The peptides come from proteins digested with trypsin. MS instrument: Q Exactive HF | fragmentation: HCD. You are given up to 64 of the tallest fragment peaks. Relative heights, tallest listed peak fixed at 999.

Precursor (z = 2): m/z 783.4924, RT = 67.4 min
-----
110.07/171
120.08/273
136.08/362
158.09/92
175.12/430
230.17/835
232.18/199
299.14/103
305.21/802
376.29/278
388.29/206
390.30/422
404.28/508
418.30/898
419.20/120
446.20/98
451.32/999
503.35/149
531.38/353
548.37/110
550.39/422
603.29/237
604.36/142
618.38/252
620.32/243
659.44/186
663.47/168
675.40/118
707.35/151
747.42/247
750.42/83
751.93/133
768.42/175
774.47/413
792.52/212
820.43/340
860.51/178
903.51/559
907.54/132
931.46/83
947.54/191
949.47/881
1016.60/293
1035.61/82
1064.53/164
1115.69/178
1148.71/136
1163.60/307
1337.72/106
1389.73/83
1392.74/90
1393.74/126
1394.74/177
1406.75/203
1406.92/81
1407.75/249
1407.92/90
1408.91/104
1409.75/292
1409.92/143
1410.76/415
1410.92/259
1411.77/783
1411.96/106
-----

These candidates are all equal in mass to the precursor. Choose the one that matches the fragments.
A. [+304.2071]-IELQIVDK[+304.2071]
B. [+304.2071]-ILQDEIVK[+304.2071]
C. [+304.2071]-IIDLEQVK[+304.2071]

[+304.2071]-ILQDEIVK[+304.2071], candidate B. A count of matched b and y ions gives 2 for A, 12 for B and 6 for C.

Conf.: 0.99
Ion assignments:
451.32  y1 +K[+304.2071]
550.39  y2 +V
663.47  y3 +I
792.52  y4 +E
907.54  y5 +D
1035.61  y6 +Q
418.30  b1 +[+304.2071]-I
531.38  b2 +L
659.44  b3 +Q
774.47  b4 +D
903.51  b5 +E
1016.60  b6 +I
390.30  a1
305.21  intact tag
Probably mixed in: [+304.2071]-VVDELSPSNFR, charge 2, m/z 783.93; its peaks: y1 175.12, b2 503.35, b3 618.38, y5 620.32, y6 707.35, b4 747.42, y7 820.43, b5 860.51, b6 947.54, y8 949.47, b10 1392.74